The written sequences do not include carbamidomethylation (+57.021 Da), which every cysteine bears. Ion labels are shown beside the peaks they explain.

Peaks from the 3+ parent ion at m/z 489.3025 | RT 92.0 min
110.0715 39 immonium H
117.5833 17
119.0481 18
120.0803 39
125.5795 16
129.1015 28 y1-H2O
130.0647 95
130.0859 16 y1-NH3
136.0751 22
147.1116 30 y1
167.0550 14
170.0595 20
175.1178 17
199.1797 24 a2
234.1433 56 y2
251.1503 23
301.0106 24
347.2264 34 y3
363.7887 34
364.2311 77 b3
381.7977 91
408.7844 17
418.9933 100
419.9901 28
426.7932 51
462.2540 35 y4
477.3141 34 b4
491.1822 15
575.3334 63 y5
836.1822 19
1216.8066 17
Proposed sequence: LIHLISTILDLSK
Est. probability: 99%
Alternatives: none in contention
PTMs: none
Chemical formula: C68H120N16O19
Calculated mass: 1464.8916 Da
Error: -4.0 ppm
Matched intensity: 39%
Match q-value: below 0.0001
Protein: histidine kinase (NITMOv2_2232, A0A0K2GCH3)
Position in protein: 326-338
Organism: Nitrospira moscoviensis
Residues the ladder does not order: L1-H3, I5-I8

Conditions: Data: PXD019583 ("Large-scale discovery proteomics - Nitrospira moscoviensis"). Biological source: Nitrospira moscoviensis. Sample details: run type: fraction series; strain: M-1; genome: NZ_CP011801.1; material: cells; medium: NOB mineral salts medium with nitrite; setting: membrane bioreactor, steady state; extract: soluble protein fraction, high pH reversed-phase fractionated; fraction: high pH fraction 8. Proteins were digested with trypsin. For these measurements the instrument was Q Exactive.